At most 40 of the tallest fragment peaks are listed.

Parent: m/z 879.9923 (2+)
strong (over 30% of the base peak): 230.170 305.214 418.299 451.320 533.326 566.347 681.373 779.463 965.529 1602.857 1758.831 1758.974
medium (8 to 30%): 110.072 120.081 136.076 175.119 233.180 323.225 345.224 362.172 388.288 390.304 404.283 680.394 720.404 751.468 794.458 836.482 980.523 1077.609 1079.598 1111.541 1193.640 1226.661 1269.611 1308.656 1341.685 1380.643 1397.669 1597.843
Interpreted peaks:
  120.081 immonium F
  305.214 cleaved tag
  362.172 internal-DFV
  390.304 a1
  418.299 b1
  451.320 y1
  533.326 b2
  566.347 y2
  680.394 b3
  681.373 y3
  751.468 a4
  779.463 b4
  794.458 y4
  836.482 b5
  965.529 b6
  980.523 y6
  1079.598 y7
  1193.640 b8
  1226.661 y8
  1308.656 b9
  1341.685 y9
  1758.974 prec
Sequences that fit:
1) (tmtpro)-IDFVGELN(deam)DK(tmtpro) (0.99)
PTMs: a TMTpro tag on the N-terminus, deamidation on N8 and a TMTpro tag on K10 | Molecular formula: C67[13C]14H129N13[15N]4O25 | Error: +0.2 ppm | Share of listed intensity explained: 65% | Backbone bonds with an ion: 9 of 9 | Protein: Aminopeptidase (NPEPPS, A0A9F2KV83) | Stretches of unproven order: none

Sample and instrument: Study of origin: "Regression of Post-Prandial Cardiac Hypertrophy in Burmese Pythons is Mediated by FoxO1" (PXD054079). organism=Python bivittatus. Experimental condition: material: heart ventricle tissue; mixed: pooled feeding timepoints (TMT multiplex). The sample was digested using trypsin. Data were collected on Q Exactive HF-X. Fragment m/z values are singly charged equivalents where a charge could be assigned, and as recorded otherwise.